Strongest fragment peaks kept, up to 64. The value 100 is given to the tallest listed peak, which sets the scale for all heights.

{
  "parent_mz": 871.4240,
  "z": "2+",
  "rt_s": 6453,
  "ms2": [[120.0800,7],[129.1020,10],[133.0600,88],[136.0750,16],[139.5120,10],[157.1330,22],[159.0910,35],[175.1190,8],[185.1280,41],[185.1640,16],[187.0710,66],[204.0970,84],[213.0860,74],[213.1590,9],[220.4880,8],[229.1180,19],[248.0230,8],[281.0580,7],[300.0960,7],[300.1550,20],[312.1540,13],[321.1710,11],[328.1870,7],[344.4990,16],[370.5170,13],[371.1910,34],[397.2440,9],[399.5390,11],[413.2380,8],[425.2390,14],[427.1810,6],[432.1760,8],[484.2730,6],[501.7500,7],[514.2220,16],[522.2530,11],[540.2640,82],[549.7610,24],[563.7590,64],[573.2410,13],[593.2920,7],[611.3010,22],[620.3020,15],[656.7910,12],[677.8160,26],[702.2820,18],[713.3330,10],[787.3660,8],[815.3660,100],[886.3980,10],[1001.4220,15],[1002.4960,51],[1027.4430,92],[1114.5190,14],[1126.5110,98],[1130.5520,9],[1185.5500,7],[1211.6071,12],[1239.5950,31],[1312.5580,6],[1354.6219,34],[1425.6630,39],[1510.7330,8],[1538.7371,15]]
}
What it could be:
1) WDRDELPDVIDALAN (99%)
Modifications: none; Molecular formula: C76H116N20O27; Monoisotopic mass: 1740.8319 Da; Error: +0.9 ppm; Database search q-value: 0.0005; Cleavage: one end was not made by the enzyme; Order taken from the database: W1-D4, P7-D8
What each peak is: y1 = 133.0600 | y2 = 204.0970 | b4 = 573.2410 | b5 = 702.2820 | b6 = 815.3660 | b8 = 1027.4430 | b8 2+ = 514.2220 | b9 = 1126.5110 | b9 2+ = 563.7590 | b10 = 1239.5950 | b10 2+ = 620.3020 | b11 = 1354.6219 | b11 2+ = 677.8160 | b12 = 1425.6630 | b12 2+ = 713.3330 | b13 = 1538.7371 | y2-NH3 = 187.0710 | y3-NH3 = 300.1550 | y4-NH3 = 371.1910 | b10-H2O 2+ = 611.3010 | a6 = 787.3660 | a10 = 1211.6071 | internal AL-CO = 157.1330 | internal AL = 185.1280 | internal VI-CO = 185.1640 | internal PD = 213.0860 | internal VI = 213.1590 | internal ID = 229.1180 | internal PDV = 312.1540 | internal DVI = 328.1870 | internal IDAL = 413.2380 | internal LPDV = 425.2390 | internal PDVID = 540.2640 | immonium W = 159.0910

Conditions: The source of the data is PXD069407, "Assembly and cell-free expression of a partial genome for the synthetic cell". Experimental condition: material: cell-free expression reaction (PURE system); time: 16 h at 37 °C; extract: tryptic digest. Proteolysis was carried out with trypsin. The data come from Q Exactive.